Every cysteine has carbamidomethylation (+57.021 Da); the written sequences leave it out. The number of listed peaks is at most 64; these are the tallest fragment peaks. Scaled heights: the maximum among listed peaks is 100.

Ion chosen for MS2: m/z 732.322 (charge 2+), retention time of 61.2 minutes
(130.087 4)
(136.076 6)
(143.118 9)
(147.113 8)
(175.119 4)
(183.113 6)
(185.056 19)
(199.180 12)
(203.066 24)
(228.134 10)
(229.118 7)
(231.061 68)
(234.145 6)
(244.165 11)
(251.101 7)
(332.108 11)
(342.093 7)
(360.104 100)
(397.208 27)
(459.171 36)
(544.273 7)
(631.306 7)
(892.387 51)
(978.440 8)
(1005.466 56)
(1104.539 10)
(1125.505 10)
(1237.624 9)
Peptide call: DDEVICTSFYSK 0.99
Elemental formula: C63H94N14O24S; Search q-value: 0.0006; Source protein: Laminin subunit alpha-2 (Lama2, Q60675); Position in protein: 190-201; Protein's organism: Mus musculus; Measured neutral mass: 1462.629 Da; Stretches of unproven order: C6-T7
Interpreted peaks: y1 = 147.11; y2 = 234.15; y3 = 397.21; y4 = 544.27; y5 = 631.31; y7 = 892.39; y8 = 1005.47; y9 = 1104.54; b2 = 231.06; b3 = 360.10; b4 = 459.17; y1-17 = 130.09; b3-18 = 342.09; a2 = 203.07; a3 = 332.11; EV internal = 229.12; YS internal = 251.10; imm Y = 136.08

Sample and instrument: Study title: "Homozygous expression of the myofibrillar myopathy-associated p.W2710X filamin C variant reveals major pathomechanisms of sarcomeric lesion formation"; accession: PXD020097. Organism(s): Mus musculus. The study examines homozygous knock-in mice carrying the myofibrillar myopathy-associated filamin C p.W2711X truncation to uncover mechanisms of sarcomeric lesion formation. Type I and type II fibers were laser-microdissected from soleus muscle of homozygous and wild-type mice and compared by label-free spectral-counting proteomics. The sample: material: soleus muscle fiber sarcoplasm, laser-microdissected; extract: tryptic digest. Proteolytic enzyme: trypsin. Data acquired on Q Exactive.